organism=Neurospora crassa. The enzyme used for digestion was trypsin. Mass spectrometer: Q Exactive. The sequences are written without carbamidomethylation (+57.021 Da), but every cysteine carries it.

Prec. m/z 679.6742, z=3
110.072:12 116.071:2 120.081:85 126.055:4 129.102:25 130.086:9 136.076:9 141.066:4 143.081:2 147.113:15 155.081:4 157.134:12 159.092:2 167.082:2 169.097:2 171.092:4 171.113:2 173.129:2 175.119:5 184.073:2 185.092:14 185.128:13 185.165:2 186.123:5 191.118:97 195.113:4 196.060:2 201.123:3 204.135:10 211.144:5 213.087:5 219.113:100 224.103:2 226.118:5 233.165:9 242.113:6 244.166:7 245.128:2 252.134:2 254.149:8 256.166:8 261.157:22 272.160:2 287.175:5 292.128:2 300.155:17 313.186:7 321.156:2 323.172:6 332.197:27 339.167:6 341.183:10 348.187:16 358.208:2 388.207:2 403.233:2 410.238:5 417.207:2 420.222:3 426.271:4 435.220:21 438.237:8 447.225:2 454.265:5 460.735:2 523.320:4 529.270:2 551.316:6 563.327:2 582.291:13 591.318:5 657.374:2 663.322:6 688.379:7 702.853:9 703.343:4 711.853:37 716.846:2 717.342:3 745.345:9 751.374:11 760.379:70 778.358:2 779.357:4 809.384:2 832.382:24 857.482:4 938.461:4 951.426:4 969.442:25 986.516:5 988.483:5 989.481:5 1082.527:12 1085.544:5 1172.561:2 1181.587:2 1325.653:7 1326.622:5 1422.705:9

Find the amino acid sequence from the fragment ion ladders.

With a charge of 3+, the precursor at m/z 679.6742 amounts to 2036.001 Da as a neutral molecule.

y fragments, read from the C-terminus, starting with one water and one proton (19.018):
y1 147.113: +128.095 = K
y2 204.135: +57.022 = G
y3 261.157: +57.022 = G
y4 348.187: +87.030 = S
y5 435.220: +87.033 = S
y6 582.291: +147.071 = F
y7 745.345: +163.054 = Y
y8 832.382: +87.037 = S
y9 969.442: +137.060 = H
y10 1082.527: +113.085 = L/I
y11 1181.587: +99.060 = V
y13 1325.653: +144.066 = maybe G + S; order not shown
y14 1422.705: +97.052 = P
What remains between the final y ion and the whole peptide (MH+)? 614.30 = an unread stretch

b ladder, starting at 1.007 for a proton, read from the N-terminus:
b2 219.113: +218.106 = maybe A + F; order not shown
b3 332.197: +113.084 = L/I
b4 403.233: +71.036 = A

Joining the ladders at b 403.233 and y 1422.705: 212.08 = maybe D + P; order not shown

That gives [gap 218.106]LA[gap 212.08]P[gap 144.066]VLHSYFSSGGK; these steps do not settle the rest. L = Leu or Ile.

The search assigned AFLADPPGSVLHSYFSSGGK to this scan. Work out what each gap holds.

218.106 = AF (calculated 218.106)
212.08 = DP (calculated 212.080)
144.066 = GS (calculated 144.053)
The peptide's calculated mass is 2036.000 Da.

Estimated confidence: high
What each peak is: 147.113 y1 | 204.135 y2 | 261.157 y3 | 348.187 y4 | 435.220 y5 | 582.291 y6 | 745.345 y7 | 832.382 y8 | 969.442 y9 | 1082.527 y10 | 1181.587 y11 | 1325.653 y13 | 663.322 y13^2 | 1422.705 y14 | 711.853 y14^2 | 760.379 y15^2 | 219.113 b2 | 332.197 b3 | 403.233 b4 | 129.102 y1-H2O | 130.086 y1-NH3 | 186.123 y2-H2O | 417.207 y5-H2O | 951.426 y9-H2O | 702.853 y14-H2O^2 | 703.343 y14-NH3^2 | 809.384 y16-NH3^2 | 751.374 b8-H2O | 191.118 a2 | 155.081 internal-PG | 157.134 internal-LA-CO | 185.092 internal-DP-CO | 185.128 internal-LA | 195.113 internal-PP | 213.087 internal-DP | 224.103 internal-PGS-H2O | 242.113 internal-PGS | 252.134 internal-PPG | 300.155 internal-LAD | 339.167 internal-PPGS | 341.183 internal-PGSV | 438.237 internal-PPGSV | 447.225 internal-FLAD | 454.265 internal-PGSVL | 551.316 internal-PPGSVL | 110.072 imm(H) | 120.081 imm(F) | 136.076 imm(Y)